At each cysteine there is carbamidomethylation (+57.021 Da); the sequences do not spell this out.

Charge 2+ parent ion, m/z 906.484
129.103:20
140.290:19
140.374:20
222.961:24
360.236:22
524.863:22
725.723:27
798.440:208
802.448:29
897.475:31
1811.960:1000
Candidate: TDARAPLGLDEAIERGK, uncertain
Assigned peaks:
129.103:20 y1-H2O
140.290:19 unassigned
140.374:20 unassigned
222.961:24 unassigned
360.236:22 y3
524.863:22 unassigned
725.723:27 unassigned
798.440:208 y15++
802.448:29 y7
897.475:31 precursor-H2O++
1811.960:1000 precursor

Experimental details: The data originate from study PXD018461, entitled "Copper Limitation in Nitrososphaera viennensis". Species of origin: Nitrososphaera viennensis EN76. Experimental condition: strain: EN76; material: cells; treatment: copper limitation (TETA chelator); time: 13 days; extract: TRIzol protein extract. The enzyme used for digestion was trypsin. Instrument = Q Exactive Plus. Fragment m/z values are singly charged equivalents where a charge could be assigned, and as recorded otherwise.